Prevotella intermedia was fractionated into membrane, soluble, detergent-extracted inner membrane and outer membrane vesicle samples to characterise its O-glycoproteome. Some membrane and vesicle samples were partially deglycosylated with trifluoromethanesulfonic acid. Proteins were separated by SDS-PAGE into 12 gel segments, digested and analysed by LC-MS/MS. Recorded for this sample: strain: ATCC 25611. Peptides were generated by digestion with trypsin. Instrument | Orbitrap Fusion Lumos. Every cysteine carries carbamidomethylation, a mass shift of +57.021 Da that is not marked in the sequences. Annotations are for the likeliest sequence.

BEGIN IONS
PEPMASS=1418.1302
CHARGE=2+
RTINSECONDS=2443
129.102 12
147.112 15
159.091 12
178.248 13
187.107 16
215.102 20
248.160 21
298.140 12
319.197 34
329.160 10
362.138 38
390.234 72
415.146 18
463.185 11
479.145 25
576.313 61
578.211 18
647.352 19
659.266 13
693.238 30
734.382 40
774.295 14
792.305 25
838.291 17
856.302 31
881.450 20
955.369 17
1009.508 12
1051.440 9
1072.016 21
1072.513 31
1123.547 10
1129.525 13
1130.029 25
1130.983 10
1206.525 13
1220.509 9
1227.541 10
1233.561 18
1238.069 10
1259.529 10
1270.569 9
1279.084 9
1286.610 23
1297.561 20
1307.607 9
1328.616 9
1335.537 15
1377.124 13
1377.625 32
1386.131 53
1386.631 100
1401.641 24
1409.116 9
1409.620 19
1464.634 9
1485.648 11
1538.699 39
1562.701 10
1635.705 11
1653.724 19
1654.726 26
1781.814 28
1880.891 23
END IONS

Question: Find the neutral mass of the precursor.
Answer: From (m/z − 1.00728) × 2 we get 2834.246 Da.

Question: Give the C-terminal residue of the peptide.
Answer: It is lysine (K).

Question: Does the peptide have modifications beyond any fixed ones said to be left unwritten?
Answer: Yes, list oxidation on M3.

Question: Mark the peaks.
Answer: 147.112 -> y1 +K; 248.160 -> y2 +T; 319.197 -> y3 +A; 390.234 -> y4 +A; 576.313 -> y5 +W; 647.352 -> y6 +A; 734.382 -> y7 +S; 881.450 -> y8 +F; 1009.508 -> y9 +Q; 1123.547 -> y10 +N; 1286.610 -> y11 +Y; 1401.641 -> y12 +D; 1538.699 -> y13 +H; 1653.724 -> y14 +D; 1781.814 -> y15 +K; 1880.891 -> y16 +V; 1072.016 -> y18(2+) +YV; 1129.525 -> y19(2+) +D; 215.102 -> b2 +DV; 362.138 -> b3 +M(+15.99); 463.185 -> b4 +T; 578.211 -> b5 +D; 693.238 -> b6 +D; 856.302 -> b7 +Y; 955.369 -> b8 +V; 1297.561 -> b11 +VKD; 1051.440 -> b17(2+); 129.102 -> y1-H2O; 1635.705 -> y14-H2O; 298.140 -> b3-CH4SO; 792.305 -> b7-CH4SO; 838.291 -> b7-H2O; 1233.561 -> b11-CH4SO; 1485.648 -> b13-CH4SO; 187.107 -> a2; 1386.131 -> precursor-CH4SO(2+); 1409.116 -> precursor-H2O(2+); 1409.620 -> precursor-NH3(2+); 329.160 -> int(AWA); 479.145 -> int(M(+15.99)TDD); 159.091 -> imm W; 1072.513 -> y18(2+) isotope; 1130.029 -> y19(2+) isotope; 1386.631 -> precursor-CH4SO(2+) isotope; 1654.726 -> y14 isotope

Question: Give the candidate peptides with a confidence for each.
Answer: DVM(+15.99)TDDYVVKDHDYNQFSAWAATK
How sure: very strong, 99%

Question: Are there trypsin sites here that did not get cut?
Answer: missed=1; after K10.

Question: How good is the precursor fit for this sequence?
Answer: -1.2 ppm, based on a calculated m/z of 1418.1320.